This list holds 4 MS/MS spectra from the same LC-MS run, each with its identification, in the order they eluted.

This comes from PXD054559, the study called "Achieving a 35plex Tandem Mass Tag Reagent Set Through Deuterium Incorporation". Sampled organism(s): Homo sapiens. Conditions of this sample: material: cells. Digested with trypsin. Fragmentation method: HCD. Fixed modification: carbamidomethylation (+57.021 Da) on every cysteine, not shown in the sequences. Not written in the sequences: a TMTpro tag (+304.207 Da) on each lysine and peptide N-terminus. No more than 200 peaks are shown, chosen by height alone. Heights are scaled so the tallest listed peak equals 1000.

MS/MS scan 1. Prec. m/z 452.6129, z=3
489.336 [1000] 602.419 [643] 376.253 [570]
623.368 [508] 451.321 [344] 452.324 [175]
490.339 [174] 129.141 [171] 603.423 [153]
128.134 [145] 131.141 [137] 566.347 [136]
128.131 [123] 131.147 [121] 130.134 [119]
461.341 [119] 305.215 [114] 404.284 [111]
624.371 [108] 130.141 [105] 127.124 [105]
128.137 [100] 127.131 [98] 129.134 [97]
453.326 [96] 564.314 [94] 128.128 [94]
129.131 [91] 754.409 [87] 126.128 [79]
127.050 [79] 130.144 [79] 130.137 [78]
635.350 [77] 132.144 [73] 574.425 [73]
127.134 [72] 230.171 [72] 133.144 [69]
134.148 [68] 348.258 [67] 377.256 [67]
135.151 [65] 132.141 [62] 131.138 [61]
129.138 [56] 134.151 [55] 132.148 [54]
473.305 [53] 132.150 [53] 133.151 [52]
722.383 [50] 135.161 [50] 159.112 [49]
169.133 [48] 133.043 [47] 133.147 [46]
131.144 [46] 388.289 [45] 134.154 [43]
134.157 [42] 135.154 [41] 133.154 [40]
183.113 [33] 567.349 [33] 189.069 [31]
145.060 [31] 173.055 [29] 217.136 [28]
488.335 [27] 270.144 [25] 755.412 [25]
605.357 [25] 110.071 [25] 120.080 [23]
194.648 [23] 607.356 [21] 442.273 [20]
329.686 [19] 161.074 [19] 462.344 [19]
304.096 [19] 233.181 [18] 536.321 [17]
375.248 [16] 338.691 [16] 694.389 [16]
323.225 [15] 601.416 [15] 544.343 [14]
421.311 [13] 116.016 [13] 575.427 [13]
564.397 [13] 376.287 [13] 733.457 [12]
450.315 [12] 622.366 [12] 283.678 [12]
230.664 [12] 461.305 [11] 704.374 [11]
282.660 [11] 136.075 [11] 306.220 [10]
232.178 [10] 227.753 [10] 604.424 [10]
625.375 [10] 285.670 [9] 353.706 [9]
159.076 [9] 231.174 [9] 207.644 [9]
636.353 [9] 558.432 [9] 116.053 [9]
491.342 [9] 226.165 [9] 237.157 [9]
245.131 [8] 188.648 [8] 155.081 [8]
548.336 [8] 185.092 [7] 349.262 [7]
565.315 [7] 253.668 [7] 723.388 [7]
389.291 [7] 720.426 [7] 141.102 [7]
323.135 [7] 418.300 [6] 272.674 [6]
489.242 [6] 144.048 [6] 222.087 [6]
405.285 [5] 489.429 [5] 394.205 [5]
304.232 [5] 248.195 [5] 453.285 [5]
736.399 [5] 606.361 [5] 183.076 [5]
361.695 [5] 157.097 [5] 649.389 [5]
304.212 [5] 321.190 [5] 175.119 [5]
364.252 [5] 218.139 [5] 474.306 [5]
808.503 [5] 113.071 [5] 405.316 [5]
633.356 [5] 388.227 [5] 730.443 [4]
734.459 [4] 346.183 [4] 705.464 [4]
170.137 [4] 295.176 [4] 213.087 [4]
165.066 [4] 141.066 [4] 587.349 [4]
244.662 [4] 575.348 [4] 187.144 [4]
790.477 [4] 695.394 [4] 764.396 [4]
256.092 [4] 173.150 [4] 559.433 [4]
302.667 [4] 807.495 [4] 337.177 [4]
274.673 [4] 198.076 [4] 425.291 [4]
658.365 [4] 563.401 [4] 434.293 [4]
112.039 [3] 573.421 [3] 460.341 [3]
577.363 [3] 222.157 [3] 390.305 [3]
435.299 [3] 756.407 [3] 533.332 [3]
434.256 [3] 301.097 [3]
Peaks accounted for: 226.165 (y1++ +K), 566.347 (y2 +D), 283.678 (y2++), 623.368 (y3 +G), 754.409 (y4 +M), 376.253 (b1 +A), 489.336 (b2 +I), 602.419 (b3 +L), 733.457 (b4 +M), 790.477 (b5 +G), 434.293 (y1-NH3), 548.336 (y2-H2O), 274.673 (y2-H2O++), 605.357 (y3-H2O), 736.399 (y4-H2O), 348.258 (a1), 461.341 (a2), 574.425 (a3), 705.464 (a4), 145.060 (GD-CO internal), 161.074 (MG-CO internal), 173.055 (GD internal), 189.069 (MG internal), 217.136 (LM-CO internal), 245.131 (LM internal), 304.096 (MGD internal), 305.215 (intact tag), 126.128 (tag reporter), 127.124 (tag reporter), 127.131 (tag reporter), 127.134 (tag reporter), 128.128 (tag reporter), 128.131 (tag reporter), 128.134 (tag reporter), 128.137 (tag reporter), 129.131 (tag reporter), 129.134 (tag reporter), 129.138 (tag reporter), 129.141 (tag reporter), 130.134 (tag reporter), 130.137 (tag reporter), 130.141 (tag reporter), 130.144 (tag reporter), 131.138 (tag reporter), 131.141 (tag reporter), 131.144 (tag reporter), 131.147 (tag reporter), 132.141 (tag reporter), 132.144 (tag reporter), 132.148 (tag reporter), 132.150 (tag reporter), 133.144 (tag reporter), 133.147 (tag reporter), 133.151 (tag reporter), 133.154 (tag reporter), 134.148 (tag reporter), 134.151 (tag reporter), 134.154 (tag reporter), 134.157 (tag reporter), 135.151 (tag reporter), 135.154 (tag reporter), 135.161 (tag reporter), 218.139 (LM-CO internal 13C), 306.220 (intact tag 13C), 349.262 (a1 13C), 377.256 (b1 13C), 462.344 (a2 13C), 490.339 (b2 13C), 491.342 (b2 13C2), 567.349 (y2 13C), 575.427 (a3 13C), 603.423 (b3 13C), 604.424 (b3 13C2), 606.361 (y3-H2O 13C), 624.371 (y3 13C), 625.375 (y3 13C2), 734.459 (b4 13C), 755.412 (y4 13C)
Sequence: AILMGDK (90%)
Molecular formula: C48[13C]14H108N10[15N]4O16S

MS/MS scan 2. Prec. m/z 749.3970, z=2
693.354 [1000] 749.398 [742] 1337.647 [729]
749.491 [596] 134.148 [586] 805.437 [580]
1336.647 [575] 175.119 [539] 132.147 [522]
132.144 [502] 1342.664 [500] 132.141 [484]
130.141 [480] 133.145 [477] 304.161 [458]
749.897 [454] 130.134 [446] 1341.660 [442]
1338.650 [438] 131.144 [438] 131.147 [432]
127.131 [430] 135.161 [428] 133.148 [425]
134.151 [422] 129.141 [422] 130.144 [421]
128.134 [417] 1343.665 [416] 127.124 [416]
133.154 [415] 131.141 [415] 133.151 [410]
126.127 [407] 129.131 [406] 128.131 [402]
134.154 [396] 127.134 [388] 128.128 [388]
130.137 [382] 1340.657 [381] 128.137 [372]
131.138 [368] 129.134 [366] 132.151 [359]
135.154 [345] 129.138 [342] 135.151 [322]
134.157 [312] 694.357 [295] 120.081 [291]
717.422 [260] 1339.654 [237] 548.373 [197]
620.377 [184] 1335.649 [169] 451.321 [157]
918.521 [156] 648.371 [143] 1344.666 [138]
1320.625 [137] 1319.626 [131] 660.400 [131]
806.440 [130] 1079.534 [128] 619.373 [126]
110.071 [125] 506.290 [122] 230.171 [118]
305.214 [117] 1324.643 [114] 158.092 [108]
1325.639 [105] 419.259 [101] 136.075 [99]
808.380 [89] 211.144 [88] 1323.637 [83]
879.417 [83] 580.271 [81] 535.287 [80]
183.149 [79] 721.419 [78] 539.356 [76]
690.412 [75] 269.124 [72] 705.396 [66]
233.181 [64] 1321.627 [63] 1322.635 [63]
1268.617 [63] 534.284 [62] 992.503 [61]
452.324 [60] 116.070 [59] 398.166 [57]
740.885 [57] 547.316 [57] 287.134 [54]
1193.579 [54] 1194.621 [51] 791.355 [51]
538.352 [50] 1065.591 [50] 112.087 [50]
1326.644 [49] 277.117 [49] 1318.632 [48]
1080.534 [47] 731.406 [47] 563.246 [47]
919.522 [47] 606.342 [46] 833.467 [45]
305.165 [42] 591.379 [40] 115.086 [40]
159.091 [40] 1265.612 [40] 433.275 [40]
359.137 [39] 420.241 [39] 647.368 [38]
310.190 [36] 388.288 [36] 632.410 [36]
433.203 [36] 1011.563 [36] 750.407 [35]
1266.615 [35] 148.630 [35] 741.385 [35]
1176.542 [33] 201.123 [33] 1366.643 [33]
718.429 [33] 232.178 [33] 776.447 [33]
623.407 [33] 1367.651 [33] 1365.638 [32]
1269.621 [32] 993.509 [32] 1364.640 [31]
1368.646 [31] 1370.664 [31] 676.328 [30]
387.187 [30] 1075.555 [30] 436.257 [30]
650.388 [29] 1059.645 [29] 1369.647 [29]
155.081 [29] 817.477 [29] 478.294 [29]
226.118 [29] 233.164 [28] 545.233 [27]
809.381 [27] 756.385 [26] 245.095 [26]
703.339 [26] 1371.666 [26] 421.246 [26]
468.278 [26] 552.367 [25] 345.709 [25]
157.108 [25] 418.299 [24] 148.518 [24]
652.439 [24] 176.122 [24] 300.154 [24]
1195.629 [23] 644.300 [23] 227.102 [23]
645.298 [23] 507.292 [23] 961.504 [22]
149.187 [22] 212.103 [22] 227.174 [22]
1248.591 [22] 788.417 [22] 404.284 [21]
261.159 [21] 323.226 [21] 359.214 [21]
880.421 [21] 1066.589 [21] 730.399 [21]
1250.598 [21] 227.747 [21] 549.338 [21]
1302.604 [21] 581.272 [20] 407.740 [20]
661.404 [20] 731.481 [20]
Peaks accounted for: 175.119 (y1 +R), 304.161 (y2 +E), 433.203 (y3 +E), 580.271 (y4 +F), 693.354 (y5 +I), 808.380 (y6 +D), 879.417 (y7 +A), 992.503 (y8 +L), 1079.534 (y9 +S), 419.259 (b1 +N), 506.290 (b2 +S), 619.373 (b3 +L), 690.412 (b4 +A), 805.437 (b5 +D), 918.521 (b6 +I), 1065.591 (b7 +F), 1194.621 (b8 +E), 157.108 (y1-H2O), 158.092 (y1-NH3), 287.134 (y2-NH3), 563.246 (y4-NH3), 676.328 (y5-NH3), 791.355 (y6-NH3), 788.417 (b5-NH3), 478.294 (a2), 591.379 (a3), 740.885 (p-NH3++), 749.398 (p++), 300.154 (LAD internal), 387.187 (SLAD internal), 112.087 (imm(R-NH3)), 120.081 (imm(F)), 305.214 (intact tag), 126.127 (tag reporter), 127.124 (tag reporter), 127.131 (tag reporter), 127.134 (tag reporter), 128.128 (tag reporter), 128.131 (tag reporter), 128.134 (tag reporter), 128.137 (tag reporter), 129.131 (tag reporter), 129.134 (tag reporter), 129.138 (tag reporter), 129.141 (tag reporter), 130.134 (tag reporter), 130.137 (tag reporter), 130.141 (tag reporter), 130.144 (tag reporter), 131.138 (tag reporter), 131.141 (tag reporter), 131.144 (tag reporter), 131.147 (tag reporter), 132.141 (tag reporter), 132.144 (tag reporter), 132.147 (tag reporter), 132.151 (tag reporter), 133.145 (tag reporter), 133.148 (tag reporter), 133.151 (tag reporter), 133.154 (tag reporter), 134.148 (tag reporter), 134.151 (tag reporter), 134.154 (tag reporter), 134.157 (tag reporter), 135.151 (tag reporter), 135.154 (tag reporter), 135.161 (tag reporter), 176.122 (y1 13C), 305.165 (y2 13C), 507.292 (b2 13C), 581.272 (y4 13C), 694.357 (y5 13C), 741.385 (p-NH3++ 13C), 749.897 (p++ 13C), 806.440 (b5 13C), 809.381 (y6 13C), 880.421 (y7 13C), 919.522 (b6 13C), 993.509 (y8 13C), 1066.589 (b7 13C), 1080.534 (y9 13C), 1195.629 (b8 13C)
Sequence: NSLADIFEER (99%)
Molecular formula: C59[13C]7H105N15[15N]2O22
Protein: Microtubule-actin cross-linking factor 1, isoforms 6/7 (MACF1, O94854)

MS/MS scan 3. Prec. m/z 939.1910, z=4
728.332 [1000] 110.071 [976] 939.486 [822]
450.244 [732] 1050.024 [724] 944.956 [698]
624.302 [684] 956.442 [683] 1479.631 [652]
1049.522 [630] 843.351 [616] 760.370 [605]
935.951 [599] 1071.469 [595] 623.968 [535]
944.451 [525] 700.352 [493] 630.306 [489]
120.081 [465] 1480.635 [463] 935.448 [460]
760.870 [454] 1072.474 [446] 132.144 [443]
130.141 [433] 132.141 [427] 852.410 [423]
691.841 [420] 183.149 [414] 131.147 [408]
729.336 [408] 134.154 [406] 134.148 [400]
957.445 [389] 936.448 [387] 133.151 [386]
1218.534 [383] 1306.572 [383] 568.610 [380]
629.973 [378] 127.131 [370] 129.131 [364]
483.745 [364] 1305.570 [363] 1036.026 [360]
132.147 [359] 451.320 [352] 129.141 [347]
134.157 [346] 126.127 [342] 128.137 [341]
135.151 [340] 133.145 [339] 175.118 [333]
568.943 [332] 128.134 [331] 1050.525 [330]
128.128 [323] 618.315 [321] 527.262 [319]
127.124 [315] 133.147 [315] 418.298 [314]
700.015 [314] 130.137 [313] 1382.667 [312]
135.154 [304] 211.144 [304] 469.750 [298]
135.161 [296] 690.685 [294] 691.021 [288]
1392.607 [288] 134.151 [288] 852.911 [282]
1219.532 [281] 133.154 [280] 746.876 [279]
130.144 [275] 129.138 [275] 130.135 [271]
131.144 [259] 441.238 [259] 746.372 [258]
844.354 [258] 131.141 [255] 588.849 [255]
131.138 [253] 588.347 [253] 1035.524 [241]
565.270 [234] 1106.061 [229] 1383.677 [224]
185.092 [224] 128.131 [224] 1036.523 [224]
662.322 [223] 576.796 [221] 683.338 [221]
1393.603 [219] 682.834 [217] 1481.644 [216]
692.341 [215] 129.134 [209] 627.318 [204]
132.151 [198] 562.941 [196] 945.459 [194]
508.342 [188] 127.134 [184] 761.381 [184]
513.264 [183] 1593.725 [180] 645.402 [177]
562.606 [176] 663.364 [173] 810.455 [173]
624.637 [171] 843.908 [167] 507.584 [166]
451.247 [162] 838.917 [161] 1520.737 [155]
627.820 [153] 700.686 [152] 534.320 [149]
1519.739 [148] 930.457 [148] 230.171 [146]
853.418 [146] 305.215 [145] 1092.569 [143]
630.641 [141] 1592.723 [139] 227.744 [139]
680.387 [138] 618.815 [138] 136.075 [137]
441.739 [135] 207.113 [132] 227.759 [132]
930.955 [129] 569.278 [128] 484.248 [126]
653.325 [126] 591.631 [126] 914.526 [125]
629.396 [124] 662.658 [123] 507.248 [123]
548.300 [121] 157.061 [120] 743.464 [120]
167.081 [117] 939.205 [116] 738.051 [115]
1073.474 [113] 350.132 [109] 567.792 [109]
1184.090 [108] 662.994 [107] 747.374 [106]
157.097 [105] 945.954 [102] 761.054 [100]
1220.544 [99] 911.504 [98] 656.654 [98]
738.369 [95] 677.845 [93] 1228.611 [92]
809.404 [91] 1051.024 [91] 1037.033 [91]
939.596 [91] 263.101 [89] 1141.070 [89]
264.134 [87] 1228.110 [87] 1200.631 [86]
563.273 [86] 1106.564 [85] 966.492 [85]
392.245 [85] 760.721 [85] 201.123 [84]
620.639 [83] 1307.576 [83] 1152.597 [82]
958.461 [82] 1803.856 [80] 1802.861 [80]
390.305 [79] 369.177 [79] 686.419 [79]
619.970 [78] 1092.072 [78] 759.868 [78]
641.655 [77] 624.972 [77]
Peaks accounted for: 175.118 (y1 +R), 450.244 (y3 +FQ), 565.270 (y4 +D), 728.332 (y5 +Y), 956.442 (y7 +LD), 1071.469 (y8 +D), 1218.534 (y9 +F), 1305.570 (y10 +S), 1392.607 (y11 +S), 1479.631 (y12 +S), 1592.723 (y13 +L), 1802.861 (y15 +PL), 392.245 (b1 +S), 534.320 (b3 +AA), 663.364 (b4 +E), 1382.667 (b11-CH4SO), 350.132 (SFD internal), 369.177 (PSPS internal), 110.071 (imm(H)), 120.081 (imm(F)), 136.075 (imm(Y)), 305.215 (intact tag), 126.127 (tag reporter), 127.124 (tag reporter), 127.131 (tag reporter), 127.134 (tag reporter), 128.128 (tag reporter), 128.131 (tag reporter), 128.134 (tag reporter), 128.137 (tag reporter), 129.131 (tag reporter), 129.134 (tag reporter), 129.138 (tag reporter), 129.141 (tag reporter), 130.135 (tag reporter), 130.137 (tag reporter), 130.141 (tag reporter), 130.144 (tag reporter), 131.138 (tag reporter), 131.141 (tag reporter), 131.144 (tag reporter), 131.147 (tag reporter), 132.141 (tag reporter), 132.144 (tag reporter), 132.147 (tag reporter), 132.151 (tag reporter), 133.145 (tag reporter), 133.147 (tag reporter), 133.151 (tag reporter), 133.154 (tag reporter), 134.148 (tag reporter), 134.151 (tag reporter), 134.154 (tag reporter), 134.157 (tag reporter), 135.151 (tag reporter), 135.154 (tag reporter), 135.161 (tag reporter), 451.247 (y3 13C), 729.336 (y5 13C), 957.445 (y7 13C), 1072.474 (y8 13C), 1073.474 (y8 13C2), 1219.532 (y9 13C), 1220.544 (y9 13C2), 1306.572 (y10 13C), 1307.576 (y10 13C2), 1383.677 (b11-CH4SO 13C), 1393.603 (y11 13C), 1480.635 (y12 13C), 1481.644 (y12 13C2), 1593.725 (y13 13C), 1803.856 (y15 13C)
Sequence: SAAEM[Oxidation]YGSVTEHPSPSPLLSSSFDLDYDFQR (90%)
Molecular formula: C159[13C]7H246N38[15N]2O57S
Protein: Heterogeneous nuclear ribonucleoproteins C1/C2 (HNRNPC, P07910)

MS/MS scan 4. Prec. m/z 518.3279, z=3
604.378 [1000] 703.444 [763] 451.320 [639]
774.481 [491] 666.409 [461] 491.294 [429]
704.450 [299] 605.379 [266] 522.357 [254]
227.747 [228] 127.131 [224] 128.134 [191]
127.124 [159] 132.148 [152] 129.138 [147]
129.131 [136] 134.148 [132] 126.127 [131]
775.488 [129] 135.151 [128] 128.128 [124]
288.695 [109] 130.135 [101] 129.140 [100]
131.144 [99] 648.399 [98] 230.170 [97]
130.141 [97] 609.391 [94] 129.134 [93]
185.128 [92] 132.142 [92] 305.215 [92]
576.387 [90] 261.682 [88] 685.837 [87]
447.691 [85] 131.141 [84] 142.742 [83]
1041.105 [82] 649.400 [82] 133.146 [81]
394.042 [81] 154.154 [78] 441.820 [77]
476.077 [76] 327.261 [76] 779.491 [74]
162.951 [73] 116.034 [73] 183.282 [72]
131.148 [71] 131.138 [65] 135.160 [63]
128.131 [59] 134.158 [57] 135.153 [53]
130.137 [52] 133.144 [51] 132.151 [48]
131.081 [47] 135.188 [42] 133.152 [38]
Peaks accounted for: 451.320 (y1 +K), 522.357 (y2 +A), 261.682 (y2++), 609.391 (y3 +S), 666.409 (y4 +G), 779.491 (y5 +L), 491.294 (b1 +W), 604.378 (b2 +L), 703.444 (b3 +V), 774.481 (b4 +A), 648.399 (y4-H2O), 576.387 (a2), 185.128 (AL internal), 305.215 (intact tag), 126.127 (tag reporter), 127.124 (tag reporter), 127.131 (tag reporter), 128.128 (tag reporter), 128.131 (tag reporter), 128.134 (tag reporter), 129.131 (tag reporter), 129.134 (tag reporter), 129.138 (tag reporter), 129.140 (tag reporter), 130.135 (tag reporter), 130.137 (tag reporter), 130.141 (tag reporter), 131.138 (tag reporter), 131.141 (tag reporter), 131.144 (tag reporter), 131.148 (tag reporter), 132.142 (tag reporter), 132.148 (tag reporter), 132.151 (tag reporter), 133.144 (tag reporter), 133.146 (tag reporter), 133.152 (tag reporter), 134.148 (tag reporter), 134.158 (tag reporter), 135.151 (tag reporter), 135.153 (tag reporter), 135.160 (tag reporter), 605.379 (b2 13C), 649.400 (y4-H2O 13C), 704.450 (b3 13C), 775.488 (b4 13C)
Sequence: WLVALGSAK (99%)
Molecular formula: C61[13C]14H123N13[15N]4O17
Protein: Pleckstrin homology domain-containing family A member 8 (PLEKHA8, Q96JA3)